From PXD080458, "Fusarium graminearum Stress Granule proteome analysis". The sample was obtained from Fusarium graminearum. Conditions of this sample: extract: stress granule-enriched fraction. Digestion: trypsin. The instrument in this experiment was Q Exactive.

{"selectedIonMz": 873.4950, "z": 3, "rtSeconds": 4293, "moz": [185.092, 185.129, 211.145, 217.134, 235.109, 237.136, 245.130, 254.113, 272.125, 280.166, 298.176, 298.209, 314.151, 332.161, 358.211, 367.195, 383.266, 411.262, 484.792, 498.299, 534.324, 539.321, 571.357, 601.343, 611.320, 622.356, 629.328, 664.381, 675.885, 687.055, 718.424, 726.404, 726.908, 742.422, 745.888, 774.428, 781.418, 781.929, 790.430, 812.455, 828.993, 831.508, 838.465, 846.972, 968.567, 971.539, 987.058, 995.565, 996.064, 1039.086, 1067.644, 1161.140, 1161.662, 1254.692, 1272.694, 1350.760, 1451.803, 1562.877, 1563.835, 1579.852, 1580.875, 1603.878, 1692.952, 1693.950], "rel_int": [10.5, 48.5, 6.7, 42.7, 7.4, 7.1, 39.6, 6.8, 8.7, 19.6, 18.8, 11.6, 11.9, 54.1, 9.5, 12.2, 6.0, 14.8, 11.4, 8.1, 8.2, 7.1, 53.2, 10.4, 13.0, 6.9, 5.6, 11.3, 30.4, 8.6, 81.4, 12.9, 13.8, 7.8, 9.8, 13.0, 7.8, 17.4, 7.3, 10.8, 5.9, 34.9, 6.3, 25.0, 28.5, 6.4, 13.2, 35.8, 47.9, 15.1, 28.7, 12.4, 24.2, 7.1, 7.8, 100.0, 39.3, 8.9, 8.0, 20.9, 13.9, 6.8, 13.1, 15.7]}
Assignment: AILPFSPSILQTPADVHIFPVSIR (0.99)
Mods: none; Theoretical neutral mass: 2617.4632 Da; Bonds covered: 13 of 23; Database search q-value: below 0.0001; Organism: Gibberella zeae; Observed mass: 2617.463 Da
Peak labels:
SP internal	185.092
b2	185.129
LP internal	211.145
PF-CO internal	217.134
FS internal	235.109
VH internal	237.136
PF internal	245.130
SPS-H2O internal	254.113
SPS internal	272.125
PSI-H2O internal	280.166
PSI internal	298.176
b3	298.209
PFS-H2O internal	314.151
PFS internal	332.161
y3-NH3	358.211
PSIL internal	411.262
y8++	484.792
y9++	534.324
PSILQ internal	539.321
y5	571.357
PFSPSI internal	629.328
y12++	675.885
y6	718.424
y13++	726.404
y13++ iso1	726.908
y21+++	774.428
y14-H2O++	781.418
y14-NH3++	781.929
y14++	790.430
y7	831.508
y15-NH3++	838.465
y15++	846.972
y8	968.567
y18-NH3++	987.058
y18++	995.565
y18++ iso1	996.064
y19++	1039.086
y9	1067.644
y21++	1161.140
y12	1350.760
y13	1451.803
y14	1579.852
y15	1692.952
y15 iso1	1693.950